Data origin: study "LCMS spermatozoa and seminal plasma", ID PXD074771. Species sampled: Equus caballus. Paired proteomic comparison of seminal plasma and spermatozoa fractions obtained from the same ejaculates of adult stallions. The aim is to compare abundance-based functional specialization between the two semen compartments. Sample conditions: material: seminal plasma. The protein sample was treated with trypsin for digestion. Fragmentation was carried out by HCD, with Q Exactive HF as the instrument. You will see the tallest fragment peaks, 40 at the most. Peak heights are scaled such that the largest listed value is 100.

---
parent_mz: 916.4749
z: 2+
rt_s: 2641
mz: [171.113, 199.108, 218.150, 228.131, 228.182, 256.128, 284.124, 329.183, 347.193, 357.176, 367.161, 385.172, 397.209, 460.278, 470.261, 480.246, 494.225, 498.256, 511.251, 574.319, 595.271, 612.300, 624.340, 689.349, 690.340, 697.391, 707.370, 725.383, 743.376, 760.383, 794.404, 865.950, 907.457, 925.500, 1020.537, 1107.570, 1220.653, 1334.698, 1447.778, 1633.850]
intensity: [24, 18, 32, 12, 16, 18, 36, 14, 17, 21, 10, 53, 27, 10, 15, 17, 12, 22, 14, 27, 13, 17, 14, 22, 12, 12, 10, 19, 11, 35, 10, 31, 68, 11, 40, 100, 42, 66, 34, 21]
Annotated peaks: 218.150 -> y2 +AK | 347.193 -> y3 +E | 460.278 -> y4 +L | 574.319 -> y5 +N | 689.349 -> y6 +D | 760.383 -> y7 +A | 907.457 -> y8 +F | 1020.537 -> y9 +L | 1107.570 -> y10 +S | 1220.653 -> y11 +L | 1334.698 -> y12 +N | 1447.778 -> y13 +L | 1633.850 -> y15 +GE | 865.950 -> y16(2+) +P | 199.108 -> b2 +TP | 256.128 -> b3 +G | 385.172 -> b4 +E | 498.256 -> b5 +L | 612.300 -> b6 +N | 725.383 -> b7 +L | 925.500 -> b9 +SL | 329.183 -> y3-H2O | 367.161 -> b4-H2O | 480.246 -> b5-H2O | 595.271 -> b6-NH3 | 707.370 -> b7-H2O | 794.404 -> b8-H2O | 171.113 -> a2 | 228.131 -> a3 | 357.176 -> a4 | 470.261 -> a5 | 697.391 -> a7 | 284.124 -> internal PGE | 397.209 -> internal PGEL | 511.251 -> internal PGELN | 624.340 -> internal PGELNL
Proposed peptide: TPGELNLSLFADNLEAK (high, 99%)
Modifications: none
Elemental formula: C81H130N20O28
Theoretical neutral mass: 1830.9363 Da
Bonds covered: 15 of 16
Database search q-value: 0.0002
Protein: Prominin 1 (PROM1, A0A9L0TQC0)
Species: Equus caballus
Residues whose order the peaks leave open: A16-K17